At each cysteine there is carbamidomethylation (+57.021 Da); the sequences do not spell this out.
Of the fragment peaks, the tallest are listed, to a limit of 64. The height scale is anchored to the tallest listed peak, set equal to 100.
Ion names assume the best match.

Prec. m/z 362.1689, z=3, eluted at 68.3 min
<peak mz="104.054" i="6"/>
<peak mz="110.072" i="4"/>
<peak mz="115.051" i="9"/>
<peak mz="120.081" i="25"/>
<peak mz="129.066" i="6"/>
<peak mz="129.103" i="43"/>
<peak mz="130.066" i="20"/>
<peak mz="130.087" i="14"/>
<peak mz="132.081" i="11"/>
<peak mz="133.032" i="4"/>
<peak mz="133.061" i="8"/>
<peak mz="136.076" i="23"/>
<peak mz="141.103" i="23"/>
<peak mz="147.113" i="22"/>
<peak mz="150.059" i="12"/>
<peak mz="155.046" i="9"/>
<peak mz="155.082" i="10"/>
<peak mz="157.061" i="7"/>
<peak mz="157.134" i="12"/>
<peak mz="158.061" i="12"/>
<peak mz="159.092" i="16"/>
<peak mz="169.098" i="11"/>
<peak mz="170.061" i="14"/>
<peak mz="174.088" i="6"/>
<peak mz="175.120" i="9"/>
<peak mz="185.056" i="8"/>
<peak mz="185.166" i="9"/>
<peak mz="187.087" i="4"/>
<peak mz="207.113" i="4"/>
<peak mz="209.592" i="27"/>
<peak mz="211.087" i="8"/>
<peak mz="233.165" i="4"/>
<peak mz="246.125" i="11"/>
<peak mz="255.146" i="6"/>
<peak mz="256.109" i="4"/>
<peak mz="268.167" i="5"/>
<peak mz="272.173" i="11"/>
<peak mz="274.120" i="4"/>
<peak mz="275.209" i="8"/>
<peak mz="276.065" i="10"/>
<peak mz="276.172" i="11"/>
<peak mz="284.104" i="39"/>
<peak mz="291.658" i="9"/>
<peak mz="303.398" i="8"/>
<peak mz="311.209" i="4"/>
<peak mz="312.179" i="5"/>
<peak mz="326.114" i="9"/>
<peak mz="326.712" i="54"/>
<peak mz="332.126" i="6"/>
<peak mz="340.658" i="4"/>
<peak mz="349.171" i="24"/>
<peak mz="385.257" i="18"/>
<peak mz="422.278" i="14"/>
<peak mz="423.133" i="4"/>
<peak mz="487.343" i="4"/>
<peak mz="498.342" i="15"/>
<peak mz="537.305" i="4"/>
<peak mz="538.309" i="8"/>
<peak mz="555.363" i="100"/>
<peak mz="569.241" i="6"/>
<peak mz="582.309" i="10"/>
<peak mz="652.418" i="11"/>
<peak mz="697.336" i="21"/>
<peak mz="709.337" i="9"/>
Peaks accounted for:
y1: 147.113
y2: 275.209
y3: 422.278
y4: 582.309
y4^2+: 291.658
y5: 697.336
y5^2+: 349.171
y1-H2O: 129.103
y1-NH3: 130.087
y5-NH3^2+: 340.658
b2-NH3: 185.056
a2: 174.088
internal DCF: 423.133
imm(F): 120.081
imm(W): 159.092
Peptide matches:
- NSWDCFKK 99%
Formula: C48H69N13O14S; Theoretical neutral mass: 1083.4808 Da; Mass error: +3.8 ppm; Cleavages seen: 5 of 7; Observed mass: 1083.485 Da; Stretches of unproven order: N1-W3

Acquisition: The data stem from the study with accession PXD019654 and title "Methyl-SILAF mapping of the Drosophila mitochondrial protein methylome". The sample was prepared from Drosophila melanogaster. The sample was digested using trypsin. For these spectra the fragmentation method was HCD.